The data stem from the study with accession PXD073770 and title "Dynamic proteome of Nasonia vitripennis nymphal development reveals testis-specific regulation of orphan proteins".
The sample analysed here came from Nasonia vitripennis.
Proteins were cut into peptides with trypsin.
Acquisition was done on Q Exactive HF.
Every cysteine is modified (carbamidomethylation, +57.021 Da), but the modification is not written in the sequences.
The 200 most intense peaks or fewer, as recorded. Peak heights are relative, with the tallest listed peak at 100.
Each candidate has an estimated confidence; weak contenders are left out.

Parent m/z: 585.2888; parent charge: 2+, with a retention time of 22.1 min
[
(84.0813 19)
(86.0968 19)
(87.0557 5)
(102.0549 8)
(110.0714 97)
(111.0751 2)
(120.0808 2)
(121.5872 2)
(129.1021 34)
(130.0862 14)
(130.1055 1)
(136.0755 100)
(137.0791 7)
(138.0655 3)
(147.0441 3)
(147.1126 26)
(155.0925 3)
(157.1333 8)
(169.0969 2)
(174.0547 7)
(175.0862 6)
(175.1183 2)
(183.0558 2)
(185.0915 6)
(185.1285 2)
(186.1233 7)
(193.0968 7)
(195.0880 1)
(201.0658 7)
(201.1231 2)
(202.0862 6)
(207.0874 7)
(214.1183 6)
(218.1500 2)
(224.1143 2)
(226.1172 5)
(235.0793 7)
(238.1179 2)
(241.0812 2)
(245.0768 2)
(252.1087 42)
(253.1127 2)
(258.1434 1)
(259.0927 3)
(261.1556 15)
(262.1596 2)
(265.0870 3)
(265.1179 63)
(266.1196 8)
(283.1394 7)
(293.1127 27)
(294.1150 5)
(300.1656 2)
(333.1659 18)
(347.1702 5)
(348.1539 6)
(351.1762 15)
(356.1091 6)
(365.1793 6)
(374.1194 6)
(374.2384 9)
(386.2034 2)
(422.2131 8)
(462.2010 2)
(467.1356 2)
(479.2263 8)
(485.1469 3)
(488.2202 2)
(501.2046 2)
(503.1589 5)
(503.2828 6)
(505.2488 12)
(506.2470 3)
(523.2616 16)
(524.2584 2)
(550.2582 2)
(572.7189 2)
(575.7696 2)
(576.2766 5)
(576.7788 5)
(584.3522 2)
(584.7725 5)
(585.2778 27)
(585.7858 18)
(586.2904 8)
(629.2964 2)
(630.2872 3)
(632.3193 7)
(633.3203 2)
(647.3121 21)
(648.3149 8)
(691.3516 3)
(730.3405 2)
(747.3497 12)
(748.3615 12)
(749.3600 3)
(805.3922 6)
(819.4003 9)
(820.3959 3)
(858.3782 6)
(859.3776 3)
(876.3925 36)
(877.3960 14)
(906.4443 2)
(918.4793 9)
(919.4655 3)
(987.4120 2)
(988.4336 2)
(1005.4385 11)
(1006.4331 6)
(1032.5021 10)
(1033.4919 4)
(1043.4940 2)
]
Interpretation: HNVATPANW[Dioxidation]K
Conf.: fairly high
Molecular formula: C51H76N16O16
Error: +0.5 ppm
Intensity explained: 41%
Cleavages seen: 9 of 9
Source protein: 1-Cys peroxiredoxin (100117827, A0A7M7H1T5)
Residues: 169-178
Protein's organism: Nasonia vitripennis
Stretches of unproven order: none
Ion assignments: imm. K-NH3 = 84.0813 | imm. N = 87.0557 | imm. H = 110.0714 | imm. H iso1 = 111.0751 | y(1)-H2O = 129.1021 | y(1)-NH3 = 130.0862 | y(1)-H2O iso1 = 130.1055 | y(1) = 147.1126 | a(2) = 224.1143 | b(2)-NH3 = 235.0793 | b(2) = 252.1087 | b(2) iso1 = 253.1127 | PAN internal = 283.1394 | b(3)-H2O = 333.1659 | y(2)-H2O = 347.1702 | y(2)-NH3 = 348.1539 | b(3) = 351.1762 | y(2) = 365.1793 | NVAT internal = 386.2034 | b(4) = 422.2131 | y(3)-NH3 = 462.2010 | y(3) = 479.2263 | PANW[Dioxidation] internal = 501.2046 | b(5)-H2O = 505.2488 | b(5) = 523.2616 | y(4) = 550.2582 | precursor-H2O++ = 576.2766 | precursor-H2O++ iso1 = 576.7788 | y(5)-NH3 = 630.2872 | y(5) = 647.3121 | y(5) iso1 = 648.3149 | b(7) = 691.3516 | b(8) = 805.3922 | y(7) = 819.4003 | y(9) = 1032.5021